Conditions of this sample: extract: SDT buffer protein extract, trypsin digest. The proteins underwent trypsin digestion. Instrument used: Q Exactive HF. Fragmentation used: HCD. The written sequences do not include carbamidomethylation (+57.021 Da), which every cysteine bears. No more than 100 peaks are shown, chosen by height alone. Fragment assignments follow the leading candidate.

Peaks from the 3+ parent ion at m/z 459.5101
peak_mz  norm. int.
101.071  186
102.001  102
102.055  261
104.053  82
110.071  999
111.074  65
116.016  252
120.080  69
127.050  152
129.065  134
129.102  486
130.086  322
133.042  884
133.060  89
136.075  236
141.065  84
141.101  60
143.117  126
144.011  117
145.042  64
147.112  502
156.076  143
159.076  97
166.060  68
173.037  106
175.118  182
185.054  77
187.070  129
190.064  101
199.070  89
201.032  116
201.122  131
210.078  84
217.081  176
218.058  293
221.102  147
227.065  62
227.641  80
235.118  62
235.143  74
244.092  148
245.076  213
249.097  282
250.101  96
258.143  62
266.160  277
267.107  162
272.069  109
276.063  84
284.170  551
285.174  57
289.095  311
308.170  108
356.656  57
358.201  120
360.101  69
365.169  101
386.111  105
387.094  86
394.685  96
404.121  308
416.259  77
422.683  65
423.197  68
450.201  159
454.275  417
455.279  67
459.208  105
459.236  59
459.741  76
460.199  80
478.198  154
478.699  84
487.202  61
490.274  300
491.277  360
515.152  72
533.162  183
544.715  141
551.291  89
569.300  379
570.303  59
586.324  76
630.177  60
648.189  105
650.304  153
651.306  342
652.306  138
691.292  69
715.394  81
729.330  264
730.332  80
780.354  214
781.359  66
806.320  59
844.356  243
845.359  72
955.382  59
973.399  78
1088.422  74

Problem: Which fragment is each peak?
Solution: 147.112 y1, 284.170 y2, 454.275 y4, 227.641 y4++, 569.300 y5, 729.330 y6, 365.169 y6++, 844.356 y7, 422.683 y7++, 973.399 y8, 487.202 y8++, 1088.422 y9, 544.715 y9++, 218.058 b2, 289.095 b3, 404.121 b4, 533.162 b5, 648.189 b6, 129.102 y1-H2O, 130.086 y1-NH3, 266.160 y2-H2O, 551.291 y5-H2O, 356.656 y6-NH3++, 955.382 y8-H2O, 478.198 y8-H2O++, 386.111 b4-H2O, 515.152 b5-H2O, 630.177 b6-H2O, 133.042 a1, 190.064 a2, 101.071 internal GA-CO, 129.065 internal GA, 159.076 internal AD-CO, 187.070 internal AD, 217.081 internal DE-CO, 227.065 internal DE-H2O, 244.092 internal GAD, 245.076 internal DE, 276.063 internal DC, 308.170 internal GIH, 360.101 internal DED, 423.197 internal DGIH, 102.055 imm. E, 110.071 imm. H, 111.074 imm. H M+1, 285.174 y2 M+1, 455.279 y4 M+1, 478.699 y8-H2O++ M+1, 570.303 y5 M+1, 730.332 y6 M+1, 845.359 y7 M+1

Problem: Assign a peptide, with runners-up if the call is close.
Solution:
* CGADEDCDGIHK (confident)

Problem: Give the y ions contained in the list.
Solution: y1, y2, y4, y5, y6, y7, y8 and y9.

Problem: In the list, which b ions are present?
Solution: b2, b3, b4, b5 and b6.

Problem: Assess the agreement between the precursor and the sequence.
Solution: Against the calculated m/z of 459.5117, the error is -3.5 ppm.